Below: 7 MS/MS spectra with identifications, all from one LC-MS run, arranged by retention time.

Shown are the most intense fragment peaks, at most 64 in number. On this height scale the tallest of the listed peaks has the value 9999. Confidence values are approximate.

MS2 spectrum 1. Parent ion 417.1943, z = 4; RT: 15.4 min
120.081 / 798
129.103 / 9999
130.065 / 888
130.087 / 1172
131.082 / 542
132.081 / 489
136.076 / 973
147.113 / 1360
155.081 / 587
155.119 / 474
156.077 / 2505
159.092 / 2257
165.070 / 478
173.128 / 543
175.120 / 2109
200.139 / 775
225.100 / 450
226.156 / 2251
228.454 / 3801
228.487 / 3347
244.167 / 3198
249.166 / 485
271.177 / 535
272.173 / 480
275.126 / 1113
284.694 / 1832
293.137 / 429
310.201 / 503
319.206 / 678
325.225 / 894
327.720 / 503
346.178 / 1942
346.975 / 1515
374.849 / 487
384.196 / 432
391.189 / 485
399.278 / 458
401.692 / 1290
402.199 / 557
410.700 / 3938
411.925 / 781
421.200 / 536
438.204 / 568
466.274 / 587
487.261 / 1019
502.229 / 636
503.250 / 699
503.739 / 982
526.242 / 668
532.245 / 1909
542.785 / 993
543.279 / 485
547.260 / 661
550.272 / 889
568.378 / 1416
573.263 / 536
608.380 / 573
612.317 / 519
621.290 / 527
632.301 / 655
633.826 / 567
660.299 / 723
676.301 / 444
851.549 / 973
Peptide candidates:
  ASREESWESGRSER (0.99)
Modified residues: none
Elemental formula: C66H104N24O27
Monoisotopic mass: 1664.7503 Da
Bond coverage: 8 of 13
Precursor neutral mass: 1664.748 Da
Residues the ladder does not order: S2-R3, S9-R11, S12-E13
Assigned peaks: a2 131.08 | immonium W 159.09 | y1 175.12 | y6++ 346.18 | y3 391.19 | y7-H2O++ 401.69 | y7++ 410.70 | internal SREE 502.23 | y8++ 503.74 | y13+++ 532.25 | y9++ 547.26 | b5 573.26 | a6 632.30 | b6 660.30 | y11++ 676.30

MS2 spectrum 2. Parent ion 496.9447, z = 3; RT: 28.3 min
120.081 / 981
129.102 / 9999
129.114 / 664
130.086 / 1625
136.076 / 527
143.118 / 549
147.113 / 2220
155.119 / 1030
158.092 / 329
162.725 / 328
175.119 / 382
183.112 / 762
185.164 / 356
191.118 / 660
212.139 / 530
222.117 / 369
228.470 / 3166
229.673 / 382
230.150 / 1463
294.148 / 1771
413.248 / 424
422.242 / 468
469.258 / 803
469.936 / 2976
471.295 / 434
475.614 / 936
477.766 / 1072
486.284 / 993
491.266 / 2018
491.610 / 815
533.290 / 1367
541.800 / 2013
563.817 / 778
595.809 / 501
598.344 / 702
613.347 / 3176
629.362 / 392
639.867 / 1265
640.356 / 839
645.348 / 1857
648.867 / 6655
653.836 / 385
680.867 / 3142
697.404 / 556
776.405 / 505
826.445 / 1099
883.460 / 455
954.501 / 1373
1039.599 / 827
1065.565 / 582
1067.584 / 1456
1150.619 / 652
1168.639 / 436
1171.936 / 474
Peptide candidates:
  KAVQRLEEQLM[+15.9949]K (0.99)
Modified residues: oxidation on M11
Elemental formula: C63H113N19O20S
Monoisotopic mass: 1487.8130 Da
Bond coverage: 8 of 11
Precursor neutral mass: 1487.812 Da
Residues the ladder does not order: Q4-E7
Assigned peaks: y1-H2O 129.10 | immonium R 129.11 | y1-NH3 130.09 | y1 147.11 | b2-NH3 183.11 | y2-CH4SO 230.15 | y2 294.15 | b7++ 413.25 | b8-NH3++ 469.26 | y4-CH4SO 471.30 | parent-CH4SO+++ 475.61 | b8++ 477.77 | parent-NH3+++ 491.27 | b9-NH3++ 533.29 | b9++ 541.80 | y9-CH4SO++ 563.82 | y9++ 595.81 | b10++ 598.34 | y10-CH4SO++ 613.35 | y10++ 645.35 | y11-CH4SO++ 648.87 | y11++ 680.87 | b9-NH3 1065.57

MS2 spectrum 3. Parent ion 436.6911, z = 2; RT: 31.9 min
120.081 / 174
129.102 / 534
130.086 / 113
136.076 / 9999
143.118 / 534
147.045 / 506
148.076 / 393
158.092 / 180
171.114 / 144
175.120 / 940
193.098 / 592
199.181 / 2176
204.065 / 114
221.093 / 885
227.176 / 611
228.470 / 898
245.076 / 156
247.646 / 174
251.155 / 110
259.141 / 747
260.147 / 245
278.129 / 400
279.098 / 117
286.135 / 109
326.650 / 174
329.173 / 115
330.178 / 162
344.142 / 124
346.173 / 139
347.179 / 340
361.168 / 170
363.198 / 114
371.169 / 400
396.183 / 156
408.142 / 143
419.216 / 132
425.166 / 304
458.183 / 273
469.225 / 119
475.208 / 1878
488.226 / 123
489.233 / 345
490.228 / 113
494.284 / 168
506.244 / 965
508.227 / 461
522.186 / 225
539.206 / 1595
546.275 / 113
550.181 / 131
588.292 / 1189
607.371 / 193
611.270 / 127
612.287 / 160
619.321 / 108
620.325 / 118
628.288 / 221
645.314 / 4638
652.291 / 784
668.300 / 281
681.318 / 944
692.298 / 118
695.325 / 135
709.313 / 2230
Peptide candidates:
  YGLNM[+15.9949]CR (0.99)
Modified residues: oxidation on M5
Elemental formula: C35H57N11O11S2
Monoisotopic mass: 871.3680 Da
Bond coverage: 6 of 6
Precursor neutral mass: 871.368 Da
Residues the ladder does not order: none
Assigned peaks: immonium Y 136.08 | internal GL-CO 143.12 | y1-NH3 158.09 | internal GL 171.11 | y1 175.12 | a2 193.10 | b2 221.09 | y2 278.13 | y5++ 326.65 | y3-CH4SO 361.17 | y3-NH3 408.14 | y3 425.17 | y4-CH4SO 475.21 | y4-NH3 522.19 | y4 539.21 | y5-CH4SO 588.29 | y6-CH4SO 645.31 | y5 652.29 | y6 709.31

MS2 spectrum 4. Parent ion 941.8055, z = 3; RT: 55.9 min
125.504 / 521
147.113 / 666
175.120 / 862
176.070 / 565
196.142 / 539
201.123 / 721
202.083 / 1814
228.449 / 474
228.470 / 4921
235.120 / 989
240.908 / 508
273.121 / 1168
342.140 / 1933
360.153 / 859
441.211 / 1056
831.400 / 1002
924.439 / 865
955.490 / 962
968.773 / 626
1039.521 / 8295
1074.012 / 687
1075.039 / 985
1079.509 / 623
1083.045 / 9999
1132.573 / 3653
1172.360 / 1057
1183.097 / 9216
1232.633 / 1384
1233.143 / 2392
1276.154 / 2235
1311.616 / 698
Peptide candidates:
  NSASVTVSPASAIQTSAGATANRFQSGSR (0.90)
Modified residues: none
Elemental formula: C115H191N39O44
Monoisotopic mass: 2822.3907 Da
Bond coverage: 9 of 28
Precursor neutral mass: 2822.395 Da
Residues the ladder does not order: N1-S2, P9-A10, S11-S28
Assigned peaks: y1 175.12 | internal VT 201.12 | b2 202.08 | b3 273.12 | b4-H2O 342.14 | b4 360.15 | b5-H2O 441.21 | y19++ 955.49 | y21++ 1039.52 | y22++ 1083.05 | y23++ 1132.57 | y24++ 1183.10 | y25++ 1232.63 | y25++ iso1 1233.14 | y26++ 1276.15

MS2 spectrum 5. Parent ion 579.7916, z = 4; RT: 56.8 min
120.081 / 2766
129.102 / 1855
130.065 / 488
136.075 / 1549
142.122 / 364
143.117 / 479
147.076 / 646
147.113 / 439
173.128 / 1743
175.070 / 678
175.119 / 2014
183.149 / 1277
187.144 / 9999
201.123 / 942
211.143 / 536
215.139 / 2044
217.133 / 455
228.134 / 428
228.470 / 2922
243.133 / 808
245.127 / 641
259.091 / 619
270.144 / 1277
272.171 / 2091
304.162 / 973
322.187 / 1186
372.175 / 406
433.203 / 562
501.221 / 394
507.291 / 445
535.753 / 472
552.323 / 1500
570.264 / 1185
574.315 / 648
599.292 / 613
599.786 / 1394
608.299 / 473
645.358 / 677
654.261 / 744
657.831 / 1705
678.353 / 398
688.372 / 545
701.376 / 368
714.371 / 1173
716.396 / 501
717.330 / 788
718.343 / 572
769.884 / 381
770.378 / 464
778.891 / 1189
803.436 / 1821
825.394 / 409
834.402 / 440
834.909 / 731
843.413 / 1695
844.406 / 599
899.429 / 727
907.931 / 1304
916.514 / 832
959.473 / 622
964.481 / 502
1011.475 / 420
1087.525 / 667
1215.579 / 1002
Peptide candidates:
  TISSLEEEIVQQNKFHEER (0.99)
Modified residues: none
Elemental formula: C99H158N28O36
Monoisotopic mass: 2315.1394 Da
Bond coverage: 15 of 18
Precursor neutral mass: 2315.137 Da
Residues the ladder does not order: T1-I2, N13-K14
Assigned peaks: immonium F 120.08 | internal SS-CO 147.08 | internal IS-CO 173.13 | internal SS 175.07 | y1 175.12 | a2 187.14 | internal IS 201.12 | b2 215.14 | internal VQ 228.13 | internal LE 243.13 | internal EE 259.09 | y2 304.16 | internal LEE 372.18 | y3 433.20 | internal LEEE 501.22 | y8-NH3++ 535.75 | y4 570.26 | y9-H2O++ 599.29 | y9-NH3++ 599.79 | y9++ 608.30 | y10++ 657.83 | y11++ 714.37 | y5 717.33 | y12-H2O++ 769.88 | y12-NH3++ 770.38 | y12++ 778.89 | y13-H2O++ 834.40 | y13-NH3++ 834.91 | y13++ 843.41 | y14-NH3++ 899.43 | y14++ 907.93 | y7 959.47 | y15++ 964.48 | y8 1087.53 | y9 1215.58

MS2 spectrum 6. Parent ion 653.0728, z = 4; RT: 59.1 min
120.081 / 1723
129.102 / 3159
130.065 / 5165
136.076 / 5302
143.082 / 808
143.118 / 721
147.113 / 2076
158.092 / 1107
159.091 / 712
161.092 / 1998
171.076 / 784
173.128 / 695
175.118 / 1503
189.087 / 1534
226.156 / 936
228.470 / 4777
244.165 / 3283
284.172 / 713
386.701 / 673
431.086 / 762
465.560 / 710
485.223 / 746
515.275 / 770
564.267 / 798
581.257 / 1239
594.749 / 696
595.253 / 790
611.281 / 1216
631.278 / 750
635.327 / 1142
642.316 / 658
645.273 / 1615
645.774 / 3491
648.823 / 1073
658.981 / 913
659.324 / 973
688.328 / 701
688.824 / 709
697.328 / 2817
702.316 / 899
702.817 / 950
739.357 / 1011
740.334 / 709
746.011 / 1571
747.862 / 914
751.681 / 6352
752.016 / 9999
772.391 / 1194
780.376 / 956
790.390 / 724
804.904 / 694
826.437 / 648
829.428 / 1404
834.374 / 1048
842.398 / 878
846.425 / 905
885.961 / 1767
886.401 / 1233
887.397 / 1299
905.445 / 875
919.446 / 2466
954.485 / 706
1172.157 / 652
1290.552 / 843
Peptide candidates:
  [-17.0265]-QRVEDFNRHLDTLTEHYDIPK (0.90)
Modified residues: cyclisation to pyroglutamate on the N-terminus
Elemental formula: C115H173N33O37
Monoisotopic mass: 2608.2670 Da
Bond coverage: 8 of 20
Precursor neutral mass: 2608.262 Da
Residues the ladder does not order: Q1-D5, F6-D11, L13-E15, Y17-D18
Assigned peaks: immonium F 120.08 | y1-H2O 129.10 | immonium Y 136.08 | y1 147.11 | y2-H2O 226.16 | y2 244.17 | y6++ 386.70 | b5 611.28 | parent-NH3++++ 648.82 | b16+++ 658.98 | b11-H2O++ 688.33 | b11-NH3++ 688.82 | b11++ 697.33 | b12-NH3++ 739.36 | b6-H2O 740.33 | b12++ 747.86 | b18+++ 751.68 | b18+++ iso1 752.02 | y6 772.39 | b14-NH3++ 846.43 | b15++ 919.45

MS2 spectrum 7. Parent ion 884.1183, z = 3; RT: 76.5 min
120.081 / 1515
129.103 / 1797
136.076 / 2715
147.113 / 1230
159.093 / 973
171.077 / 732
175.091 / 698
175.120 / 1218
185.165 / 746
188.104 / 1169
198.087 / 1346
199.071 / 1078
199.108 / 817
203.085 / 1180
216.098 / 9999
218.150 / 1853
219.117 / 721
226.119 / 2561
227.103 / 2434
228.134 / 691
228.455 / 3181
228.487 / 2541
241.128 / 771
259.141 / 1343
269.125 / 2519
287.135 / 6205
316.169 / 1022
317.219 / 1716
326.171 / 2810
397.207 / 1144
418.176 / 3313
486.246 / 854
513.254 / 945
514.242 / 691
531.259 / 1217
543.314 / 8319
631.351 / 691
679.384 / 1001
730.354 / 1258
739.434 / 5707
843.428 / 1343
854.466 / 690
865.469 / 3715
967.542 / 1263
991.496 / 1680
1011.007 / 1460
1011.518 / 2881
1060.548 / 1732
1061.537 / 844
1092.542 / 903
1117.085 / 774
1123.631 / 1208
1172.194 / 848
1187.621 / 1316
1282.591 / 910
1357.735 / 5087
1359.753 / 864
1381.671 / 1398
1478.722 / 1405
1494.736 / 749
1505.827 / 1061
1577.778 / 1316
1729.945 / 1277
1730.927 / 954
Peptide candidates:
  NTAMLVCSTPQFPHGVIDPVPEVAK (0.99)
Modified residues: none
Elemental formula: C118H188N30O35S2
Monoisotopic mass: 2649.3295 Da
Bond coverage: 15 of 24
Precursor neutral mass: 2649.333 Da
Residues the ladder does not order: N1-T2, C7-T9, P10-F12, P13-H14, G15-V16, P19-V20, P21-E22
Assigned peaks: immonium F 120.08 | y1-H2O 129.10 | y1 147.11 | internal AM-CO 175.09 | a2 188.10 | b2-H2O 198.09 | b2-NH3 199.07 | internal TP 199.11 | internal AM 203.09 | b2 216.10 | y2 218.15 | internal PQ 226.12 | internal PE 227.10 | a3 259.14 | b3-H2O 269.13 | b3 287.14 | internal AML 316.17 | y3 317.22 | internal IDP 326.17 | internal PEVA 397.21 | b4 418.18 | b5-H2O 513.25 | b5-NH3 514.24 | b5 531.26 | y5 543.31 | y13++ 679.38 | y7 739.43 | y8 854.47 | y16++ 865.47 | y9 967.54 | y19++ 1011.01 | y20++ 1060.55 | y21++ 1117.09 | y11 1123.63 | y13 1357.74 | y16 1729.95

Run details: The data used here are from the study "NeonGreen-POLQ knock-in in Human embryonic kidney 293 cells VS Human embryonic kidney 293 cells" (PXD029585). The specimen is from Homo sapiens. Recorded for this sample: strain: HEK-293T; material: nuclear extract; extract: mNeonGreen-Trap immunoprecipitation. Proteolysis was carried out with trypsin. The instrument in this experiment was Orbitrap Exploris 480; ions were fragmented by HCD.